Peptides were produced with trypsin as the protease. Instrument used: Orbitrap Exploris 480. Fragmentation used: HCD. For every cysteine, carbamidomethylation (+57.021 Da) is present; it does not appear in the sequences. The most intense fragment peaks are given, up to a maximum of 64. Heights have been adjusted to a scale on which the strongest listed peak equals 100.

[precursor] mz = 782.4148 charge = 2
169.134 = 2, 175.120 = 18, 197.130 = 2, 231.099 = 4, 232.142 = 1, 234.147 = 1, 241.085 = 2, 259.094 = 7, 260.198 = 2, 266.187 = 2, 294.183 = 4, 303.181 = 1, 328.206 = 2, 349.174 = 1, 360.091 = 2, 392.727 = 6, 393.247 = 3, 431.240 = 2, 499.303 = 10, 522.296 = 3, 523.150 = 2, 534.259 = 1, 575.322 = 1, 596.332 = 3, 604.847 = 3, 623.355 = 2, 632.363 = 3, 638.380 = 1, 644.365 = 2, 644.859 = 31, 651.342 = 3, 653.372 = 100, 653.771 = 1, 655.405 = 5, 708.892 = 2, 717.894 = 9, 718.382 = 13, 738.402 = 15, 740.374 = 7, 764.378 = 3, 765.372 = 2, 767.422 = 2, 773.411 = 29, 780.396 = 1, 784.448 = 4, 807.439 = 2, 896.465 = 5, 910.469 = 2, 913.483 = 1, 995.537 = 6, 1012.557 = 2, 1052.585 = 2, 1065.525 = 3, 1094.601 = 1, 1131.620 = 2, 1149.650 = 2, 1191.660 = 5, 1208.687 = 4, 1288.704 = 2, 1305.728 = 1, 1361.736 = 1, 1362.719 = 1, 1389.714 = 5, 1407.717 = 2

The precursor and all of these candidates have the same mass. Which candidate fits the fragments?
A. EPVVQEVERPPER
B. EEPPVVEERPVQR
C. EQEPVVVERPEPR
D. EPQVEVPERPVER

B = EEPPVVEERPVQR.

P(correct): 0.99
Fragment matches: y1 = 175.120, y2 = 303.181, y4 = 499.303, y5 = 655.405, y6 = 784.448, y6^2+ = 392.727, y7 = 913.483, y8 = 1012.557, y10 = 1208.687, y10^2+ = 604.847, y11 = 1305.728, y11^2+ = 653.372, y12^2+ = 717.894, b2 = 259.094, b6 = 651.342, b9 = 1065.525, b12 = 1389.714, y5-17 = 638.380, y6-17 = 767.422, y7-17 = 896.465, y8-17 = 995.537, y9-17 = 1094.601, y10-17 = 1191.660, y10-17^2+ = 596.332, y11-17 = 1288.704, y11-18^2+ = 644.365, y11-17^2+ = 644.859, y12-18^2+ = 708.892, b2-18 = 241.085, b5-18 = 534.259, a2 = 231.099, prec-18^2+ = 773.411, internal-PV-28 = 169.134, internal-PV = 197.130, internal-PPV = 294.183, internal-PPVVE = 522.296